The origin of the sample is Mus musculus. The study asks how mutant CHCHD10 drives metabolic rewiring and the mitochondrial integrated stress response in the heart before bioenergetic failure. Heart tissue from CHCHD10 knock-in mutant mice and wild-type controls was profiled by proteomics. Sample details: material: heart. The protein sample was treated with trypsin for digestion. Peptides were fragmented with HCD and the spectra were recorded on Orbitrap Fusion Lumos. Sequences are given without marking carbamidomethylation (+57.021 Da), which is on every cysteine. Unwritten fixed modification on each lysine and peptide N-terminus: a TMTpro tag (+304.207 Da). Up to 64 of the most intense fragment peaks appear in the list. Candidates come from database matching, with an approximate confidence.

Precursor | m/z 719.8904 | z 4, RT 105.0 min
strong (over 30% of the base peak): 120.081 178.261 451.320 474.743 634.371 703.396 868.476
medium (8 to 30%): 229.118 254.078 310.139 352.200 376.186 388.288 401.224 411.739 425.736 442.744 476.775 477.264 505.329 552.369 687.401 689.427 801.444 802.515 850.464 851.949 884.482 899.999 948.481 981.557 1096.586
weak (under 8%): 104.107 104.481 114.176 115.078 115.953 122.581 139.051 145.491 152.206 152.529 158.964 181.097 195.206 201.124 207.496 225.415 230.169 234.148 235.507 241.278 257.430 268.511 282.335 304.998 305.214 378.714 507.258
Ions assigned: 451.320 is y1 +K | 552.369 is y2 +T | 689.427 is y3 +H | 802.515 is y4 +I | 851.949 is y13^2+ | 477.264 is b2 +DG | 687.401 is b4 +PL | 801.444 is b5 +N | 948.481 is b6 +M[Oxidation] | 884.482 is b6-64 | 305.214 is cleaved tag
Leading candidate: DGPLNM[Oxidation]ILDDGGDLTNLIHTK, probability 0.90
PTMs: oxidation on M6
Theoretical neutral mass: 2875.5247 Da
Explained intensity: 21%
Order not fixed by the main ion series: D1-G2, P3-L4, D9-L17